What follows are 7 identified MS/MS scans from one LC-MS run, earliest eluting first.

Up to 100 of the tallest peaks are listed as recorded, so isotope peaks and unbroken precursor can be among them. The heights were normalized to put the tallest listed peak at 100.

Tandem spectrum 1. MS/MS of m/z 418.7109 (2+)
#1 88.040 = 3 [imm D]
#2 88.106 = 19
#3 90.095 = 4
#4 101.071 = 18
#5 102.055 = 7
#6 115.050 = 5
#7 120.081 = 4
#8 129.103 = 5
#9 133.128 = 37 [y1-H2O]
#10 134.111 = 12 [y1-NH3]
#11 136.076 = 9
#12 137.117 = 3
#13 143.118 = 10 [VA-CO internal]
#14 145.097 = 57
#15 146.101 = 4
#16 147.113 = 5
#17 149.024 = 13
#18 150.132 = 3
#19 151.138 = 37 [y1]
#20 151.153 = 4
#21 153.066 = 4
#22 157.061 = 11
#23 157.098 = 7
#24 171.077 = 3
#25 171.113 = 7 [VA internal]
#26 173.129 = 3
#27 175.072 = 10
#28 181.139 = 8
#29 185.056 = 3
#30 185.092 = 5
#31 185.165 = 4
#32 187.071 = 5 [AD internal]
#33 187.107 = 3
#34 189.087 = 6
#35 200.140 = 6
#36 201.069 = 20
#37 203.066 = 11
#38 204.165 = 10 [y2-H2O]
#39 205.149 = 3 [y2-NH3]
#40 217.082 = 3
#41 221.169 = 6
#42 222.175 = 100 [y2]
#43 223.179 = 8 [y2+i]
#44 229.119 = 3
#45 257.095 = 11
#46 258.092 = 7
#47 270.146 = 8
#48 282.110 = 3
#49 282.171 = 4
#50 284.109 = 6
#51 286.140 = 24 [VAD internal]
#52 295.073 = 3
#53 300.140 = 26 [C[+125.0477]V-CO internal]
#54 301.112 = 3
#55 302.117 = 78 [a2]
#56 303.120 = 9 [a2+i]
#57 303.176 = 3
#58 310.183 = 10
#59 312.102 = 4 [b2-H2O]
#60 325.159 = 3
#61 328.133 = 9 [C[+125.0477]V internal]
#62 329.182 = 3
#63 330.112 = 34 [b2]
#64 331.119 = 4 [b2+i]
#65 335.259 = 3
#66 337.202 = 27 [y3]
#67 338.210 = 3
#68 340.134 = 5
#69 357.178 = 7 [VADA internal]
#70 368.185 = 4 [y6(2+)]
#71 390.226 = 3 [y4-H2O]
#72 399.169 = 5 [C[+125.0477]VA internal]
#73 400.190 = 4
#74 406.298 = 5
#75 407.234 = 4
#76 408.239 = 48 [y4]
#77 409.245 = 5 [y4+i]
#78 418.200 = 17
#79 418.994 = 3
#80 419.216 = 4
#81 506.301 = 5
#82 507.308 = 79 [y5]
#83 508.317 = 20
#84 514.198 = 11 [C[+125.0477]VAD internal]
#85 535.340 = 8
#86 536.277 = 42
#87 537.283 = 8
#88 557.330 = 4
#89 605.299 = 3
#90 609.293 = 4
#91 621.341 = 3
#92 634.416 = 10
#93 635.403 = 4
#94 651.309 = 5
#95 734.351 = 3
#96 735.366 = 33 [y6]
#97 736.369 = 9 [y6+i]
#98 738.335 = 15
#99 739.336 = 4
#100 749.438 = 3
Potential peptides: {"TC[+125.0477]VADAK[+4.0251]": "90%"}

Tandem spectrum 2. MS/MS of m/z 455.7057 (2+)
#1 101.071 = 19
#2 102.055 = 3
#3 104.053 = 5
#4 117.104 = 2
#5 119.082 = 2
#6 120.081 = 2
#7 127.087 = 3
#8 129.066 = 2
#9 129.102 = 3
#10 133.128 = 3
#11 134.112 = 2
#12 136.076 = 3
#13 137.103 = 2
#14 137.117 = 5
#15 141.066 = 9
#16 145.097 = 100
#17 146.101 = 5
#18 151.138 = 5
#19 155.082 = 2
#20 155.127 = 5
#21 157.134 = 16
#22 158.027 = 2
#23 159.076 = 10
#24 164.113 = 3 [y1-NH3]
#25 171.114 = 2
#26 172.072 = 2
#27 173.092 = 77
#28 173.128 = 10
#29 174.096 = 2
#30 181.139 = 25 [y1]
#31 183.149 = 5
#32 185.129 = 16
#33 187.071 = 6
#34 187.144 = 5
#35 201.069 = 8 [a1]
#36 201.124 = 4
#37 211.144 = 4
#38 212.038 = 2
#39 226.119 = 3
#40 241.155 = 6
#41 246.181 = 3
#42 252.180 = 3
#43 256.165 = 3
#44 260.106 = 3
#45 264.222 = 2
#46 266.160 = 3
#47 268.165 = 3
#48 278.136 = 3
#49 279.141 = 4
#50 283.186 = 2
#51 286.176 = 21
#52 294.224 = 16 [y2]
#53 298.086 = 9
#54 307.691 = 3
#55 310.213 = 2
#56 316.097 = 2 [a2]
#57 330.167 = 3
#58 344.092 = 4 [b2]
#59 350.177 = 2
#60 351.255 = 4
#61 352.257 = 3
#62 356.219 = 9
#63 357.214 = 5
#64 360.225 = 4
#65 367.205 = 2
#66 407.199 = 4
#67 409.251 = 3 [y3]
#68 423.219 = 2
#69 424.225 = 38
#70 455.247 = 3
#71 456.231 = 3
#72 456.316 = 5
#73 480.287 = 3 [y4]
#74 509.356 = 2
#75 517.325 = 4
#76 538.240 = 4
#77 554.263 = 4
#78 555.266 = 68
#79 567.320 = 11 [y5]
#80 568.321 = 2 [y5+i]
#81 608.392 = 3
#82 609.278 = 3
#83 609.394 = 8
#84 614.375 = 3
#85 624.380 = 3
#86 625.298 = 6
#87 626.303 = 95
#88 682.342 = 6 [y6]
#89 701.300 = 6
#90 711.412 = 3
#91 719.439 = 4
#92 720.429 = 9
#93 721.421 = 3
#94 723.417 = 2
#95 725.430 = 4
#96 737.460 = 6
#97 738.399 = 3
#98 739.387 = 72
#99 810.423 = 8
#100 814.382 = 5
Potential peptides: {"C[+125.0477]DSADLR[+6.0201]": "90%"}

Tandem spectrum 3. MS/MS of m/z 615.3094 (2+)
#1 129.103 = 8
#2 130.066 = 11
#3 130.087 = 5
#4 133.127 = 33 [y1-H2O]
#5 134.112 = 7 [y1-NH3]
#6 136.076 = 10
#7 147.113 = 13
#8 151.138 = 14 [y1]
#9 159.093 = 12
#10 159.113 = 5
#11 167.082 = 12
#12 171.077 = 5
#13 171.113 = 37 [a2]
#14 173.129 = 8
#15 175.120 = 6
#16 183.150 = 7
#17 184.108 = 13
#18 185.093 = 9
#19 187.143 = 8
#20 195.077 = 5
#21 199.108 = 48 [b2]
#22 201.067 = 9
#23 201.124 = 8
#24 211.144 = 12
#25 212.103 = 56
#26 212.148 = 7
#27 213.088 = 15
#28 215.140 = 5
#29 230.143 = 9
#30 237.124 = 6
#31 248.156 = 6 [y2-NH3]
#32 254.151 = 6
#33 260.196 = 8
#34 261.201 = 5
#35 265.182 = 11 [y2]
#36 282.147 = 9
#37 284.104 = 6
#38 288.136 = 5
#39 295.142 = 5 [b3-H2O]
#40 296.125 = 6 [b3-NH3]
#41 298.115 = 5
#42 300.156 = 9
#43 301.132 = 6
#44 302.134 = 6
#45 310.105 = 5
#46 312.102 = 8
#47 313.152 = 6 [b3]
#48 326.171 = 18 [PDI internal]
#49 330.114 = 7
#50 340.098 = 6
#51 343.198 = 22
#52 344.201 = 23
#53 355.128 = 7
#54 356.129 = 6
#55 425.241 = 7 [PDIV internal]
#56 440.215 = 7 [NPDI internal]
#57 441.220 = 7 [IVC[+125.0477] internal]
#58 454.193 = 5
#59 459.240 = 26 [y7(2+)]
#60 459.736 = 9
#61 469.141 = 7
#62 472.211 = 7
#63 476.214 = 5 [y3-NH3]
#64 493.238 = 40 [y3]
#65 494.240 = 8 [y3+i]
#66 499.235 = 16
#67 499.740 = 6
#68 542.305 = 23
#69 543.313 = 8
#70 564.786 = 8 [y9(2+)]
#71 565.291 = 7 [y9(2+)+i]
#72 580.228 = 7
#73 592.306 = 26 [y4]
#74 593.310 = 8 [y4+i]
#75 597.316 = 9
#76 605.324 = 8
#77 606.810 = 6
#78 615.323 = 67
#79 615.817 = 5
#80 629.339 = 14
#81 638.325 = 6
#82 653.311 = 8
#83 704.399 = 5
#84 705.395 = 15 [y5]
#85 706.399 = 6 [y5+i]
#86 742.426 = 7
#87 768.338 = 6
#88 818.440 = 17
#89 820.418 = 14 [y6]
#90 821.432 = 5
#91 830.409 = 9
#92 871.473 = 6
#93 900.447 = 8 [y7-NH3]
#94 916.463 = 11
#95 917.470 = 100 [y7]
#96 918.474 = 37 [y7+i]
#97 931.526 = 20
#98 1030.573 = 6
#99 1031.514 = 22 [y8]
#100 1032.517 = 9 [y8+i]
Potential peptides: {"TPNPDIVC[+125.0477]NK[+4.0251]": "90%"}

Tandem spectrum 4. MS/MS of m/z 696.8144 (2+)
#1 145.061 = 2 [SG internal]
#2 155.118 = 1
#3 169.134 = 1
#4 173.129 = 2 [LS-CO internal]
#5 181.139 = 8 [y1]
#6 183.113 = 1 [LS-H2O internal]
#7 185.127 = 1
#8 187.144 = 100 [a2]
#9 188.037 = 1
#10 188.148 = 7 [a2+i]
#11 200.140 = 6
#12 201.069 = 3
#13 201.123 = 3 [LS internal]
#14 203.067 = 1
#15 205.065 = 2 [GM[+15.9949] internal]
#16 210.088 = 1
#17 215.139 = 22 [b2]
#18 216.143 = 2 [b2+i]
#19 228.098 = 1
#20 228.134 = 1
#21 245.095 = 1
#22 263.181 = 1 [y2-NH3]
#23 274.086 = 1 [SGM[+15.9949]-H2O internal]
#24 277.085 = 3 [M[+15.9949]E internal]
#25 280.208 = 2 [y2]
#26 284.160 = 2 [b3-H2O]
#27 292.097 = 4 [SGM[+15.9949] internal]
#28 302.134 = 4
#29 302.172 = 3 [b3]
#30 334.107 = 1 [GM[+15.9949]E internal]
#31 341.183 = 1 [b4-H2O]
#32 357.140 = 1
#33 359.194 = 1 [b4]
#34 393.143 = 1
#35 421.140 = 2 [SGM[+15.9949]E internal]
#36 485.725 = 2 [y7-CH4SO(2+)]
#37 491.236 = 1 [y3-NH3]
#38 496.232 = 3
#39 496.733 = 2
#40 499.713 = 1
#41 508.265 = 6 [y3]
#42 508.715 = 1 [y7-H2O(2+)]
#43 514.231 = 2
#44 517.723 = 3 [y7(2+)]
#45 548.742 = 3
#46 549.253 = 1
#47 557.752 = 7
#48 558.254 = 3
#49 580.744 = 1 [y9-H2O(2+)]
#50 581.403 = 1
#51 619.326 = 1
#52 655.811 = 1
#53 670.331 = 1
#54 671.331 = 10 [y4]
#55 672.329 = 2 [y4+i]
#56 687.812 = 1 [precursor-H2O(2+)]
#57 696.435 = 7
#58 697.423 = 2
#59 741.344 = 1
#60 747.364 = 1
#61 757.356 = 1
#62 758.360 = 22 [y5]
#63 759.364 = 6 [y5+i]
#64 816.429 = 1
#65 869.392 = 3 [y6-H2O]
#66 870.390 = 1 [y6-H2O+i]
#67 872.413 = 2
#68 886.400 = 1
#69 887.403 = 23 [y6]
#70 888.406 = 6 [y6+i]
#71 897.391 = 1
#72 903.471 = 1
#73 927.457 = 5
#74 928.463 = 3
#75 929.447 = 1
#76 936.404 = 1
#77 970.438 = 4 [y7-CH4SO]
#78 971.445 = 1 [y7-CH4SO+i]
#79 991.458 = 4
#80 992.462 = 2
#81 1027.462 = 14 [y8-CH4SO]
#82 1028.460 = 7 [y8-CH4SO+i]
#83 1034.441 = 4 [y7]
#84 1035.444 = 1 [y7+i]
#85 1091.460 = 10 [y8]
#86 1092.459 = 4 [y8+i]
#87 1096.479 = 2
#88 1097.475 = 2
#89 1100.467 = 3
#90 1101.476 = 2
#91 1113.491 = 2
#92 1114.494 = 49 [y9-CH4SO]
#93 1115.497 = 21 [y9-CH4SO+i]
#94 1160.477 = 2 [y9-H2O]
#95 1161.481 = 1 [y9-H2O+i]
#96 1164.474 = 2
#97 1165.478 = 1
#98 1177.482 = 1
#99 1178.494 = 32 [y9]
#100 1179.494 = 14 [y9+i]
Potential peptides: {"TLSGM[+15.9949]ESYC[+125.0477]VR[+6.0201]": "90%"}

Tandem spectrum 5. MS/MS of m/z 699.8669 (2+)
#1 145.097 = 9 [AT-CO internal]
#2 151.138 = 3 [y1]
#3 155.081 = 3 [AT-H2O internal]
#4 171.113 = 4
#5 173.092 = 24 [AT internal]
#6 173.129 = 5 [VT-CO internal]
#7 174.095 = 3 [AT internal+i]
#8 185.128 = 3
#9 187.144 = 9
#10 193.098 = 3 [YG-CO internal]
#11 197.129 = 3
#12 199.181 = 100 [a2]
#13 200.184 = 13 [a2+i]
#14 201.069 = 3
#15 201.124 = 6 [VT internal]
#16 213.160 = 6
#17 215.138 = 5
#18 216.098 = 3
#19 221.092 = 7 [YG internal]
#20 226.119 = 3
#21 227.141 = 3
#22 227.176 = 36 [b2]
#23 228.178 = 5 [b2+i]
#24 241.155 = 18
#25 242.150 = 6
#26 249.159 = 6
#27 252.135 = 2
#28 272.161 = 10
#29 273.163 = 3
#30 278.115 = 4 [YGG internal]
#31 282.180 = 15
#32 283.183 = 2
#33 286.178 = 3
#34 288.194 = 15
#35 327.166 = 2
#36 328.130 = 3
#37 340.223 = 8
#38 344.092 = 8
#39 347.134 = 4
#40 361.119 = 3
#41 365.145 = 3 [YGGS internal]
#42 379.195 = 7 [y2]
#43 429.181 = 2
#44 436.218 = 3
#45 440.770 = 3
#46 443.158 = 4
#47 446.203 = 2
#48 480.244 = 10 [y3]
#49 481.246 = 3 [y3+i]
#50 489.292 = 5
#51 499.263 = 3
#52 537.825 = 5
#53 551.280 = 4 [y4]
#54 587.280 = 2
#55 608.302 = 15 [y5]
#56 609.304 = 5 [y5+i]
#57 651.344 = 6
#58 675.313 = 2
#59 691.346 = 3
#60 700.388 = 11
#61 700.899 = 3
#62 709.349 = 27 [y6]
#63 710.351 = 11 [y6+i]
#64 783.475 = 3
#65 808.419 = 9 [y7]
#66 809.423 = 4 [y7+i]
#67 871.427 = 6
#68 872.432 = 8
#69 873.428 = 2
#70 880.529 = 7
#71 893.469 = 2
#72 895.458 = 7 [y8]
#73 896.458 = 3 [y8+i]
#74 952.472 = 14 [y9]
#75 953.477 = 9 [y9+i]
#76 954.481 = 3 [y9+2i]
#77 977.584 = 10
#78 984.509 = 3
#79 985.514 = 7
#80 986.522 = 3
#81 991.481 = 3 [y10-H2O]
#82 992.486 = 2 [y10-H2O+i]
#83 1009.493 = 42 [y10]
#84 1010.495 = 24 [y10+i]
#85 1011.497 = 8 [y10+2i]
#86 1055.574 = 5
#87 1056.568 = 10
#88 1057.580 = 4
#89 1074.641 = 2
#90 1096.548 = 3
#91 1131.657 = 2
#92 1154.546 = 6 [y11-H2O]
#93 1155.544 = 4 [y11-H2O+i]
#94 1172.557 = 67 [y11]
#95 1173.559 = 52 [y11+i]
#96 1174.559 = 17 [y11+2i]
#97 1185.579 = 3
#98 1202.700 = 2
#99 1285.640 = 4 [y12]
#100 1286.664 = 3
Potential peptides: {"IIYGGSVTGATC[+125.0477]K[+4.0251]": "90%"}

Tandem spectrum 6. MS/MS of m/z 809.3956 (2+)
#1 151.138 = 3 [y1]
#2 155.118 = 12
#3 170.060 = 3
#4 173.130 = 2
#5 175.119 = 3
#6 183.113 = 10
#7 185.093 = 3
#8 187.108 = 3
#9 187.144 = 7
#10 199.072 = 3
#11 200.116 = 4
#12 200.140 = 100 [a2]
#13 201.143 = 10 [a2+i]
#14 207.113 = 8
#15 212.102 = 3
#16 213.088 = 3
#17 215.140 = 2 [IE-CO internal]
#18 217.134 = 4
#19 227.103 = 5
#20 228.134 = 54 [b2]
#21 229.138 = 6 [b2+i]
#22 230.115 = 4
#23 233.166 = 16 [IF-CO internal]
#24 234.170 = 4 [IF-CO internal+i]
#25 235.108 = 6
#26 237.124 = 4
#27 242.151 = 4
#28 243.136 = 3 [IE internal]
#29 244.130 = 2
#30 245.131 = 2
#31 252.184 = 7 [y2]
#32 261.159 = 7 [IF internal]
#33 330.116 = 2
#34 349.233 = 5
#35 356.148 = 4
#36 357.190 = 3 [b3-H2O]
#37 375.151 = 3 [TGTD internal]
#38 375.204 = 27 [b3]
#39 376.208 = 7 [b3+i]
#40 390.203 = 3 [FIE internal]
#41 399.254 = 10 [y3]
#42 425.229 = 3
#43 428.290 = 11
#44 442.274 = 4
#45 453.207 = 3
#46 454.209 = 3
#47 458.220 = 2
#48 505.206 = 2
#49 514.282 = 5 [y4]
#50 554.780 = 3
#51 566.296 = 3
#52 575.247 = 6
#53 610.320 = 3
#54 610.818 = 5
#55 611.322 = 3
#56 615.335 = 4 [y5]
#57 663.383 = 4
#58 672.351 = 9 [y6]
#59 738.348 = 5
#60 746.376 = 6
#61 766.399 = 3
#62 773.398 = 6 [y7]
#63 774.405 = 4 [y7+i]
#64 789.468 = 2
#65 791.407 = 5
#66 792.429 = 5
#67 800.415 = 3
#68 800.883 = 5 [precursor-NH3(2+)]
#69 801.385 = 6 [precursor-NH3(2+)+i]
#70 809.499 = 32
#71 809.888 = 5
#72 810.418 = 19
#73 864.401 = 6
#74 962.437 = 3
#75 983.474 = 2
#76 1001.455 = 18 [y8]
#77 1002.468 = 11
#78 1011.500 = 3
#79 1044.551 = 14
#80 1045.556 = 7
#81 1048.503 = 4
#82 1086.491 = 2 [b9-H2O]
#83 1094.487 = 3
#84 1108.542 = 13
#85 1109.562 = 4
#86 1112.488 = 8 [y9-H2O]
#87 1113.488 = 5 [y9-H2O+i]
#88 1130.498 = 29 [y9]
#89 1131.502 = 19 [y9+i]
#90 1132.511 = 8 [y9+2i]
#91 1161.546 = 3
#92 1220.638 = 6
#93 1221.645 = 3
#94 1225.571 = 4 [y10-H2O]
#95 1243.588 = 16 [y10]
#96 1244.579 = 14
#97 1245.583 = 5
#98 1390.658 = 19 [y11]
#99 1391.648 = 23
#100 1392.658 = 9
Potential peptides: {"NIFIEC[+125.0477]TGTDFTK[+4.0251]": "90%"}

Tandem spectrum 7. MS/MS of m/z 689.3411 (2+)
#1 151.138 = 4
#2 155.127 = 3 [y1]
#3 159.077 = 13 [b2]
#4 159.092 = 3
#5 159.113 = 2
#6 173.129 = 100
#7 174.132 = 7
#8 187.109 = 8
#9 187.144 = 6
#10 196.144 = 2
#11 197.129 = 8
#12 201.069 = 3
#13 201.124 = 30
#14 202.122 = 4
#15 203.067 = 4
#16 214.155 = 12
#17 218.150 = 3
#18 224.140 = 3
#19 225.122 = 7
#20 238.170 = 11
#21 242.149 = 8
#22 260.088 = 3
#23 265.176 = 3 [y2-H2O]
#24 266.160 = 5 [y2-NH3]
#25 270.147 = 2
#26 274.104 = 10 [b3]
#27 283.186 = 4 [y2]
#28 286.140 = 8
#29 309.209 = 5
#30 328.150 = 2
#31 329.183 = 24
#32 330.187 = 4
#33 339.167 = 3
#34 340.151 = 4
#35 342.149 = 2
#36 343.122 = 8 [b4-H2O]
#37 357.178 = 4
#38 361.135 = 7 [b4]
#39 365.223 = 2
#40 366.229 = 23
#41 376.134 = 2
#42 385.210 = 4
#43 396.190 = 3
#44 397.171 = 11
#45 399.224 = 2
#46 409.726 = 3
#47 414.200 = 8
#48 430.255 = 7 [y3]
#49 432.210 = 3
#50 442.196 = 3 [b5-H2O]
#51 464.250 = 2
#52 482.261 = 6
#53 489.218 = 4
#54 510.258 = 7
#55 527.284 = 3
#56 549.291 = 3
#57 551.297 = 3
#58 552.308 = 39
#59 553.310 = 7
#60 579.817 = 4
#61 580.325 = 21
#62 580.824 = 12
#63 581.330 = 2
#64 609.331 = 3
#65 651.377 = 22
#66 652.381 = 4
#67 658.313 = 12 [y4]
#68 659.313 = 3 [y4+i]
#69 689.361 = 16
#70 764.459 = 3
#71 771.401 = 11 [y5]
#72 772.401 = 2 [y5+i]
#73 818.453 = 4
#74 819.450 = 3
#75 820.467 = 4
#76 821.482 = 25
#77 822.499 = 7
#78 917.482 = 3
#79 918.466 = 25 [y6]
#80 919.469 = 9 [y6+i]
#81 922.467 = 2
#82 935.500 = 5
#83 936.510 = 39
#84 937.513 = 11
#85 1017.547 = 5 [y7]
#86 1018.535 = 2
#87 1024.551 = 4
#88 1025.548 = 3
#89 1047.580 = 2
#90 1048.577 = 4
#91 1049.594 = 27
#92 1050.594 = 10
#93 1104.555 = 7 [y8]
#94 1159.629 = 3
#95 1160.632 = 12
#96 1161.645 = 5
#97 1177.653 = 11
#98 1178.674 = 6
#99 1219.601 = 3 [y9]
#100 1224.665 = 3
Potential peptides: {"TGDSVFLC[+125.0477]FQK[+8.0142]": "90%"}

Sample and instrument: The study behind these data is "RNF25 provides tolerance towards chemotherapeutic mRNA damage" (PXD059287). The sample under study is from Homo sapiens. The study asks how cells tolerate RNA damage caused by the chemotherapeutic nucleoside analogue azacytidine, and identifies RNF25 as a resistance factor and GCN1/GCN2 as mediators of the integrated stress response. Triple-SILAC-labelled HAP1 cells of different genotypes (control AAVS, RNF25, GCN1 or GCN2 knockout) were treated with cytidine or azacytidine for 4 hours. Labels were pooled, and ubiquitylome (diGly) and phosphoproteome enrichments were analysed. The sample: strain: HAP1; material: cells; dose: 5 µM; time: 4 hours; extract: diGly (ubiquitin remnant) peptide enrichment. Proteolytic enzyme: trypsin. Instrument used: Q Exactive Plus. Fragmentation used: HCD.